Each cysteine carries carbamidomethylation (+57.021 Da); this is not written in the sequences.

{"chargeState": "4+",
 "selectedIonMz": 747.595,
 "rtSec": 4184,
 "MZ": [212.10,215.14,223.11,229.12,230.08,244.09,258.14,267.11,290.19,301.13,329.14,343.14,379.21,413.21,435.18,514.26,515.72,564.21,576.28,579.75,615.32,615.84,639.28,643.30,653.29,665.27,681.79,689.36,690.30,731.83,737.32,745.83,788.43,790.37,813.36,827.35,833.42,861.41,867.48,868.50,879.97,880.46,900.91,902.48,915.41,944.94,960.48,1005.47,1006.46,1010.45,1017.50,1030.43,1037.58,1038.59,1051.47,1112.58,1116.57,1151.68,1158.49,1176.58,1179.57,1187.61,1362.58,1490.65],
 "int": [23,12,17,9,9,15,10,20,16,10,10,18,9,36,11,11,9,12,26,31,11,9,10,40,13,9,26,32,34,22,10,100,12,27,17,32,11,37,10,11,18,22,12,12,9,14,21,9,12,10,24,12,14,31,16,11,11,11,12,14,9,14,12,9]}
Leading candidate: [Gln->pyro-Glu]-QWHETLHDQFGQYFAVDNVLYHEK
Confidence: 90%
Not ruled out: none found
Monoisotopic mass: 2986.3675 Da | Intensity explained: 51% | From protein: Polyamine aminopropyltransferase (speE, P66834) | Location: 6-29 | Residues whose order the peaks leave open: Q1-H3, L6-H7, H22-K24
What each peak is: b12^2 745.83 | y3 413.21 | y5 689.36 | b13^2 827.35 | b9^2 579.75 | y4 576.28 | b11^2 681.79 | y8 1017.50 | internal-HE 267.11 | internal-DQ 244.09 | y10 1187.61 | b10^2 653.29 | y7 902.48 | internal-TL 215.14 | b4 564.21 | y6 788.43 | b11 1362.58 | b14^2 900.91 | b9 1158.49 | b8 1030.43 | b3 435.18 | y9 1116.57 | internal-YH 301.13 | internal-VDN 329.14 | y2-H2O 258.14 | b12-NH3^2 737.32 | b12 1490.65 | b5 665.27 | internal-DN 230.08 | b8^2 515.72 | b7 915.41

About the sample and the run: The sample was prepared from Escherichia coli. The protease here was trypsin. Fragment spectra were generated by HCD and measured on Q Exactive.